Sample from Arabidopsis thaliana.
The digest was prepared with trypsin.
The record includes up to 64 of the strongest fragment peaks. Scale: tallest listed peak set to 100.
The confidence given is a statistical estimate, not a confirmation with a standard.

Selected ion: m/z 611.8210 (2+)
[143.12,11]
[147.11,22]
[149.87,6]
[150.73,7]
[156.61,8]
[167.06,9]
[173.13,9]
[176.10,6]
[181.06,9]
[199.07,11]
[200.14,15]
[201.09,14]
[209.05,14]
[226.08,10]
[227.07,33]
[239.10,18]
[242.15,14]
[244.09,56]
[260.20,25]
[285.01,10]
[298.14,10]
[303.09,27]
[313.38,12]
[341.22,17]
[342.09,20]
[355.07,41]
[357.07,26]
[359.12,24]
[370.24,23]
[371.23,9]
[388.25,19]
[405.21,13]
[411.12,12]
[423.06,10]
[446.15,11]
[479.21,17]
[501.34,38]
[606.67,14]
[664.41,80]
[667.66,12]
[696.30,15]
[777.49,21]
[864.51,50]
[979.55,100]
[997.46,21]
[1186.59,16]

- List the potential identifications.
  {"DQDSLYLQLK": "99%"}

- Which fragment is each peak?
  147.11 [y1], 226.08 [b2-H2O], 227.07 [b2-NH3], 242.15 [internal LQ], 244.09 [b2], 260.20 [y2], 342.09 [b3-NH3], 359.12 [b3], 370.24 [y3-H2O], 371.23 [y3-NH3], 388.25 [y3], 405.21 [internal YLQ], 446.15 [b4], 479.21 [internal DSLY], 501.34 [y4], 664.41 [y5], 777.49 [y6], 864.51 [y7], 979.55 [y8]